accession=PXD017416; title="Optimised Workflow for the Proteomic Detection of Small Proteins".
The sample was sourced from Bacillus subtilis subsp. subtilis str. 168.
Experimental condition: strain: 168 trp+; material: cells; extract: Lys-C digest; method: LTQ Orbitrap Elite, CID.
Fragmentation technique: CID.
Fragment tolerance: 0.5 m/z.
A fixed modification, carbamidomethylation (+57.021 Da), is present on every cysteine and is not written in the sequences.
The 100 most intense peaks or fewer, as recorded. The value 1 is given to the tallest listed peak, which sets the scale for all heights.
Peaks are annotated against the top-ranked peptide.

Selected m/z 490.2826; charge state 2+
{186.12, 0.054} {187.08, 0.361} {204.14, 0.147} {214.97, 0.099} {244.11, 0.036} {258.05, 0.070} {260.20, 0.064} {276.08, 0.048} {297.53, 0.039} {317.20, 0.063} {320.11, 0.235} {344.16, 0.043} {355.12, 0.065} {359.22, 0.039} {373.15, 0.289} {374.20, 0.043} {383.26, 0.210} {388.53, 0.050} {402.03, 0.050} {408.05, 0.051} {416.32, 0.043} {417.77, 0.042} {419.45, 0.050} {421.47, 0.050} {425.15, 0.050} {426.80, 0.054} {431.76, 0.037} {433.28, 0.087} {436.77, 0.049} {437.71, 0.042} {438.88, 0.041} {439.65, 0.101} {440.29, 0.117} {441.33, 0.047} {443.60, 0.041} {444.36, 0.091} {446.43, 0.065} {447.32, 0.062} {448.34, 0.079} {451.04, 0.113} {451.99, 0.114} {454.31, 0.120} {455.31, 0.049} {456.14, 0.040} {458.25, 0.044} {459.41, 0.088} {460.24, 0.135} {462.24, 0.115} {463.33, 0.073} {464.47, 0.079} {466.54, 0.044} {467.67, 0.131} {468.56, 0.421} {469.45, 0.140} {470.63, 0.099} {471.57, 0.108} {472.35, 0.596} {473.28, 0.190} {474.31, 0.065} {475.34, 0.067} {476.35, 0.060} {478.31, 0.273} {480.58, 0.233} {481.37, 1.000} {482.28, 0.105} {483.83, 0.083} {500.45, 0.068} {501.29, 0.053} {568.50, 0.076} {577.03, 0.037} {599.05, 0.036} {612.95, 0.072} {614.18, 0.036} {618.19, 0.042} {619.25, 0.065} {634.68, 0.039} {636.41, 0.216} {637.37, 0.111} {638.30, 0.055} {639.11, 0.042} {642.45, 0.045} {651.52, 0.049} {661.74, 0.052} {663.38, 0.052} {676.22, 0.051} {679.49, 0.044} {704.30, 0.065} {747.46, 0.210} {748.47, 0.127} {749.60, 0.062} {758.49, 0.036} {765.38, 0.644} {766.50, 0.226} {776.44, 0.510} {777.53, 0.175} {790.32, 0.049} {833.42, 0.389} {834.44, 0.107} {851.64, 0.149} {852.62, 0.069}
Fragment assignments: y_2+ +GK (204.14); y_3+ +L (317.20); y_5+ +RY (636.41); y_6+ +E (765.38); y_6++ (383.26); b_3+ +TIE (344.16); b_5+ +RY (663.38); b_6+ +L (776.44); b_7+ +G (833.42); y_2-H2O+ (186.12); y_6-H2O+ (747.46); b_6-H2O+ (758.49); a_2+ (187.08); parent-H2O++ (481.37); y_5+ M+1 (637.37); y_6-H2O+ M+1 (748.47); y_6+ M+1 (766.50); b_6+ M+1 (777.53); b_7+ M+1 (834.44)
Candidate sequences:
1) TIERYLGK, probability 0.99
Mods: none
Chemical formula: C44H74N12O13
Calculated mass: 978.5498 Da
Error: +0.8 ppm
Backbone bonds with an ion: 5 of 7
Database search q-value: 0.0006
Protein: DNA topoisomerase 1 (topA, P39814)
Protein positions: 16-23
Taxon: Bacillus subtilis